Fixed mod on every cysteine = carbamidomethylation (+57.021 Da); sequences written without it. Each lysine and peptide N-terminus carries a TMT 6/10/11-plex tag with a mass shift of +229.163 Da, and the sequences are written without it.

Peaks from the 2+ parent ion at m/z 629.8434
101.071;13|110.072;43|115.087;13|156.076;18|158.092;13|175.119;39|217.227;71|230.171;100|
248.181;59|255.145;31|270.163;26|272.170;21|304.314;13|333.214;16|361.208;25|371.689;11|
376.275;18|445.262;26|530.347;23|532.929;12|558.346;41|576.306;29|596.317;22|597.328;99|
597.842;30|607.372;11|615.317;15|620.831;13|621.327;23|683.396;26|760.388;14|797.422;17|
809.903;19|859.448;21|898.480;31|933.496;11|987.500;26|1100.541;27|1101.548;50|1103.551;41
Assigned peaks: [(101.071, "imm Q"), (158.092, "y1-NH3"), (175.119, "y1"), (230.171, "whole tag"), (255.145, "y2-NH3"), (272.170, "y2"), (333.214, "a1"), (361.208, "b1"), (576.306, "b3"), (620.831, "parent-H2O++"), (621.327, "parent-NH3++"), (683.396, "y6"), (760.388, "b5"), (797.422, "y7"), (859.448, "b6"), (898.480, "y8"), (987.500, "b7")]
Putative IDs: {"MTNPSVQPR": "99%"}
PTMs: only the fixed ones | Molecular formula: C50[13C]4H92N15[15N]O16S | Error: +1.6 ppm | Cleavages seen: 7 of 8 | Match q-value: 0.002 | Protein match: Ubiquitin conjugation factor E4 (Ube4b, A0A8I6GAW9) | Taxon: Rattus norvegicus | Residues the ladder does not order: P4-S5

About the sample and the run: The biological source of the sample is Rattus norvegicus. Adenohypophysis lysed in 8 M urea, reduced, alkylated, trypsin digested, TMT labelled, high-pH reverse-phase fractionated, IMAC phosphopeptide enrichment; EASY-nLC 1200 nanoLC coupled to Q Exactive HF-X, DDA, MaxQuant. Sample conditions: material: adenohypophysis; multiplexed conditions: negative control and GnRH (gonadorelin) treated. The protease here was trypsin. The experiment used HCD for fragmentation.